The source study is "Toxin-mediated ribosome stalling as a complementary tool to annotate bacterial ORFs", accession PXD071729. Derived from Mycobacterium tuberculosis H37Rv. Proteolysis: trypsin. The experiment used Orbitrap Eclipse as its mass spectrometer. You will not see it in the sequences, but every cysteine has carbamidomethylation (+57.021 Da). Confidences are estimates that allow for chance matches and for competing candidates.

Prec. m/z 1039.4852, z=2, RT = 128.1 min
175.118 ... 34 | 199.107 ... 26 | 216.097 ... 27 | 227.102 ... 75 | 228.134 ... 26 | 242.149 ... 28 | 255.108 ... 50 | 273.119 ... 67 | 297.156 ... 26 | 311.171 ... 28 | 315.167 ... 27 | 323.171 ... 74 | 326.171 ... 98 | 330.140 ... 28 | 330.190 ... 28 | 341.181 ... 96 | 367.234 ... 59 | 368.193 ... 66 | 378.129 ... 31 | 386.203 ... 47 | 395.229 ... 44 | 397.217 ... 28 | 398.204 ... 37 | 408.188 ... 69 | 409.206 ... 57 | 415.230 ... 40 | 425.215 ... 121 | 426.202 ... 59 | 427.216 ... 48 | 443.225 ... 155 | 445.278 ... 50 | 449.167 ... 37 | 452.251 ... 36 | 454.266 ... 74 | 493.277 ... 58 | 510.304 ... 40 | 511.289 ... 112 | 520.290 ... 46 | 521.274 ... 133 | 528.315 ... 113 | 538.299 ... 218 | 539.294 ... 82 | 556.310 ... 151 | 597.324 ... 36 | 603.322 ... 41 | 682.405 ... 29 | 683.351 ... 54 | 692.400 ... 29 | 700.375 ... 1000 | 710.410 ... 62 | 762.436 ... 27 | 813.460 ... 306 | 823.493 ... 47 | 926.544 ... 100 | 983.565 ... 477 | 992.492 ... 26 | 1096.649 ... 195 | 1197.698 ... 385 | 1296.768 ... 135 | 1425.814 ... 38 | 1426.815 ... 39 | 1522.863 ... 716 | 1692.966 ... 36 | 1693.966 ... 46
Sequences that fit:
- DDFAYLVDFGIASATTDEK (60%)
Observed mass: 2076.956 Da
Identified fragments:
b3	378.129
b4	449.167
y10	992.492
Apparently also in the isolation window: GSQLGLPEVTLGLLPGGGGVTR [z=2] - y1 175.118, b3 273.119, b4 386.203, b5 443.225, b6 556.310, y7 603.322, y8 700.375, y9 813.460, y10 926.544, y11 983.565, y12 1096.649, y13 1197.698, y14 1296.768, y15 1425.814, y16 1522.863, y18 1692.966